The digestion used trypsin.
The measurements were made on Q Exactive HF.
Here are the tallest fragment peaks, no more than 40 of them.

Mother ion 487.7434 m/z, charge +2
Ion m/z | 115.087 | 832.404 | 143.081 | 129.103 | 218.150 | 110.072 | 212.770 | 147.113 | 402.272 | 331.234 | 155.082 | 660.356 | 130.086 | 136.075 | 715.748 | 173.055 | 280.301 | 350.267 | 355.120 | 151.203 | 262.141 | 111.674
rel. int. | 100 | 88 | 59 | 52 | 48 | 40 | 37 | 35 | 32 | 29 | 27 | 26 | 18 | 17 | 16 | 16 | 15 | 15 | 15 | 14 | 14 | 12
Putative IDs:
  AAGDEEALAK 0.99
Modifications: none | Formula: C40H67N11O17 | Theoretical neutral mass: 973.4716 Da | Share of listed intensity explained: 69% | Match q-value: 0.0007 | Residues whose order the peaks leave open: G3-D4
Labelled peaks: 147.113 = y1, 218.150 = y2, 331.234 = y3, 402.272 = y4, 660.356 = y6, 832.404 = y8, 143.081 = b2, 129.103 = y1-H2O, 130.086 = y1-NH3, 115.087 = a2, 173.055 = int(GD)